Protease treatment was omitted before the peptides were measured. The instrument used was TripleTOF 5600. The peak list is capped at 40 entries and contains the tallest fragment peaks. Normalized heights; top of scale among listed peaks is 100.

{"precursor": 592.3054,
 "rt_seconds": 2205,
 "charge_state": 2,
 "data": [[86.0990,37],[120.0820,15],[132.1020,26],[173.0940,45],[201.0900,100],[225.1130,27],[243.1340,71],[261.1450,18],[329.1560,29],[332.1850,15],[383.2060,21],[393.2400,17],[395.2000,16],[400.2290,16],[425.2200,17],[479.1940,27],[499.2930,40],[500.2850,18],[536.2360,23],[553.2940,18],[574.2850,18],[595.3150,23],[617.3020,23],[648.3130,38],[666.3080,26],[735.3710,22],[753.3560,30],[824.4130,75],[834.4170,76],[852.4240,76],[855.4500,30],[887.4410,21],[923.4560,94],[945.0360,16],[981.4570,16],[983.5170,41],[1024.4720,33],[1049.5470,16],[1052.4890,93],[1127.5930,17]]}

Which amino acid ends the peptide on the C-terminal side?
Leucine or isoleucine, L/I.

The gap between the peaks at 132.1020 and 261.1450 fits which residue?
Here the gap is 129.0430, a match for glutamate (E) with its residue mass of 129.0426.

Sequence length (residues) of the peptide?
11 amino acid residues.

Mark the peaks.
86.0990 → immonium L/I
132.1020 → y(1)
173.0940 → a(2)
201.0900 → b(2)
243.1340 → y(2)-H2O
261.1450 → y(2)
332.1850 → y(3)
648.3130 → b(6)-H2O
666.3080 → b(6)
753.3560 → b(7)
834.4170 → b(8)-H2O
852.4240 → b(8)
855.4500 → y(8)
923.4560 → b(9)
983.5170 → y(9)
1052.4890 → b(10)

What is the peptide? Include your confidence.
AEQLSHSVAEL
Confidence: 99%
Next best: none close

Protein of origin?
Genetic suppressor element 1 (GSE1, Q14687), residues 1165 to 1175.

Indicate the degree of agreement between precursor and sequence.
The calculated value is m/z 592.3013, and the resulting error is +6.9 ppm.